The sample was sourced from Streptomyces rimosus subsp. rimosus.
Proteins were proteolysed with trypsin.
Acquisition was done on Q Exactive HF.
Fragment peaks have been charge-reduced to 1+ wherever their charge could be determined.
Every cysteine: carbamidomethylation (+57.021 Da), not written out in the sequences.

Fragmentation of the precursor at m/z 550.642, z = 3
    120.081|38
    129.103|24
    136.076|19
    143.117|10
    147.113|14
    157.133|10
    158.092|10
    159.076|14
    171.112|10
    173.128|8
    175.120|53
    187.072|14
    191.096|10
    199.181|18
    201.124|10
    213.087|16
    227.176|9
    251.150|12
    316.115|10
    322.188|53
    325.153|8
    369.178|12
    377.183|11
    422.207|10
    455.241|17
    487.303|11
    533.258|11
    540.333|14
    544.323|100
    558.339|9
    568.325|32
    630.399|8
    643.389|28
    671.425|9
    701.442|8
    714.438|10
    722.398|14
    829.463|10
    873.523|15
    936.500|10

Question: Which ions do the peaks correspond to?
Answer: 175.12 [y1 +R]; 487.30 [y4 +LQA]; 544.32 [y5 +G]; 643.39 [y6 +V]; 714.44 [y7 +A]; 829.46 [y8 +D]; 455.24 [b4]; 568.33 [b5 +L]; 722.40 [b7 +PG]; 936.50 [b9 +VD]; 158.09 [y1-NH3]; 540.33 [a5]; 143.12 [internal-GL-CO]; 159.08 [internal-DA-CO]; 171.11 [internal-GL]; 187.07 [internal-DA]; 251.15 [internal-LH]; 369.18 [internal-PGVD]; 120.08 [imm F]

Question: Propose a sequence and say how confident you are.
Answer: FLHGLPGVDAVGLQAR (very strong, 99%)

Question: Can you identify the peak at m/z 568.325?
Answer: It is b5 at m/z 568.325: the first 5 residues (FLHGL), charge 1+.

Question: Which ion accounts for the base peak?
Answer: m/z 544.323 represents y5, namely the last 5 residues (GLQAR), charge 1+.